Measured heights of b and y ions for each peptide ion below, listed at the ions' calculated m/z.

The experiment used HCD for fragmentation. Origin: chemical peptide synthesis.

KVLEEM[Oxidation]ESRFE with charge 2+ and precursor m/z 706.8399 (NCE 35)
148.060 119 y1
228.171 554 b2
295.129 208 y2
341.255 402 b3
407.674 17 y6²⁺
451.230 194 y3
470.297 115 b4
472.195 26 y7²⁺
538.262 999 y4
559.779 135 b9²⁺
593.258 37 y9²⁺
599.340 63 b5
633.313 32 b10²⁺
667.305 417 y5
746.375 13 b6
814.340 284 y6
875.418 29 b7
943.383 434 y7
1072.425 508 y8
1185.509 792 y9
1284.578 167 y10

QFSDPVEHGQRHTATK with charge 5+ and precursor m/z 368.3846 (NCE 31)
147.113 617 y1
248.160 426 y2
276.134 274 b2
319.198 242 y3
345.853 621 y9³⁺
363.166 257 b3
388.867 183 y10³⁺
420.245 139 y4
421.236 52 y7²⁺
421.890 386 y11³⁺
449.746 814 y8²⁺
454.241 940 y12³⁺
478.193 316 b4
518.276 999 y9²⁺
557.304 160 y5
575.246 243 b5
582.797 870 y10²⁺
632.331 593 y11²⁺
680.858 185 y12²⁺
841.464 51 y7
898.485 251 y8
1035.544 40 y9

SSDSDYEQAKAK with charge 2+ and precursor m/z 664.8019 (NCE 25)
147.113 479 y1
175.071 465 b2
218.150 357 y2
290.098 207 b3
417.282 207 y4
492.157 439 b5
520.256 770 y9²⁺
545.341 395 y5
577.770 719 y10²⁺
621.286 676 y11²⁺
674.383 562 y6
837.446 999 y7
952.473 547 y8
1039.505 487 y9
1154.532 550 y10

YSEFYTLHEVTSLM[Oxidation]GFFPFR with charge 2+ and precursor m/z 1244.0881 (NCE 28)
175.119 257 y1
251.103 48 b2
380.145 233 b3
419.240 974 y3
527.214 347 b4
566.309 654 y4
690.277 105 b5
713.377 56 y5
770.398 488 y6
791.325 233 b6
792.387 416 y13²⁺
848.929 73 y14²⁺
859.393 61 b14²⁺
899.453 269 y15²⁺
904.409 308 b7
917.434 331 y7
980.985 320 y16²⁺
1030.518 137 y8
1041.468 951 b8
1054.519 420 y17²⁺
1117.550 450 y9
1119.040 149 y18²⁺
1162.556 48 y19²⁺
1170.510 898 b9
1218.598 999 y10
1269.579 718 b10
1317.666 611 y11
1370.626 176 b11
1446.709 666 y12
1570.742 47 b13
1583.767 656 y13
1696.852 110 y14